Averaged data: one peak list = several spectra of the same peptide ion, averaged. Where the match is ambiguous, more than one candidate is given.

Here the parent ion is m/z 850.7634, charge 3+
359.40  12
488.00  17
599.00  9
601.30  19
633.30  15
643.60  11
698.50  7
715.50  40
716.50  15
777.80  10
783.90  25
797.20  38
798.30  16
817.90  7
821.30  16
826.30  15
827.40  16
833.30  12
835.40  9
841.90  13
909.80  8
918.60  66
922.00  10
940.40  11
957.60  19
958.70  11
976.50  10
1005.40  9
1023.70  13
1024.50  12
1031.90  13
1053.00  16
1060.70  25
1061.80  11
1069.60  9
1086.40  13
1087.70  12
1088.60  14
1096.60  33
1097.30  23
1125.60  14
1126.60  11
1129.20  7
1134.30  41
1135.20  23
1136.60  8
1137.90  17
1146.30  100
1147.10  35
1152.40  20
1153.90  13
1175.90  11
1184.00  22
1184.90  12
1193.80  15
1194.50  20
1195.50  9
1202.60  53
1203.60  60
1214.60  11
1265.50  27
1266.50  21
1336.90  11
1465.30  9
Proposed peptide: IAVFGSDMTTEIAQELENNQVLK (99%)
Formula: C110H180N28O39S; Species: Escherichia coli
Explained peaks: 601.30 (y5), 715.50 (y6), 957.60 (y8), 1086.40 (y9), 1214.60 (y10), 643.60 (y11++), 1031.90 (y18++), 1060.70 (y19++), 1134.30 (y20++), 1184.00 (y21++), 821.30 (b8), 1152.40 (b11), 1265.50 (b12), 633.30 (b12++), 797.20 (b15++), 918.60 (b17++), 1096.60 (b20++), 1146.30 (b21++), 1202.60 (b22++), 698.50 (y6-NH3), 827.40 (y7-NH3), 940.40 (y8-NH3), 922.00 (y16-H2O++), 1005.40 (b10-H2O), 716.50 (y6 13C), 958.70 (y8 13C), 1266.50 (b12 13C)

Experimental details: Species sampled: Escherichia coli. Peptide fragmentation: CID. Fragment m/z values are accurate only to about 0.5.